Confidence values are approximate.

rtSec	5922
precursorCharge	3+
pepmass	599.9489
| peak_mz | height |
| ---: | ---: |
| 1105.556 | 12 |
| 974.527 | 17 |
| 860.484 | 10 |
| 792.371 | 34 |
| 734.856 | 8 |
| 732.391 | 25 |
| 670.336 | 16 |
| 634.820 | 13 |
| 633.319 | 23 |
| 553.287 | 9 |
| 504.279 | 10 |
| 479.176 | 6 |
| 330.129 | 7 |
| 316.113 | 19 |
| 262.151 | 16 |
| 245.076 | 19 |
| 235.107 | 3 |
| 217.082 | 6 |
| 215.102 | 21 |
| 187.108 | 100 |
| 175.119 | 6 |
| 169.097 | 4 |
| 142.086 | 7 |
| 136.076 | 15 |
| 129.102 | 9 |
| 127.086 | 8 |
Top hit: DVDEAYMNKVELESR
Estimated confidence: 99%
Mods: none; Precursor mass error: -0.1 ppm; Share of listed intensity explained: 91%; Cleavages seen: 12 of 14; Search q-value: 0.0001; From protein: Keratin, type II cytoskeletal 8 (KRT8, P05787); Residues the ladder does not order: D1-V2, L12-E13
Peak identities: 136.076 (immonium Y) | 175.119 (y1) | 187.108 (a2) | 215.102 (b2) | 217.082 (int(ES)) | 235.107 (int(AY)) | 245.076 (int(DE)) | 262.151 (y2) | 316.113 (int(DEA)) | 330.129 (b3) | 479.176 (int(DEAY)) | 504.279 (y4) | 553.287 (y9++) | 633.319 (y5) | 634.820 (y10++) | 670.336 (y11++) | 732.391 (y6) | 734.856 (y12++) | 792.371 (y13++) | 860.484 (y7) | 974.527 (y8)

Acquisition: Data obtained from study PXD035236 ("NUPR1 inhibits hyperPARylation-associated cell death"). Sample: Homo sapiens. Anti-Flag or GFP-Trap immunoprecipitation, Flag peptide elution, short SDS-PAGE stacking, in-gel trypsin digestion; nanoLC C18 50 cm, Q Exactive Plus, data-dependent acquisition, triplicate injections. Experimental condition: strain: MiaPaCa-2; material: cell lysate immunoprecipitate; genotype: GFP-NUPR1 overexpression; treatment: glucose starvation; time: 24 h; extract: anti-GFP immunoprecipitation (GFP-Trap). Protease: trypsin. Spectra were acquired by HCD fragmentation; the instrument was Q Exactive Plus.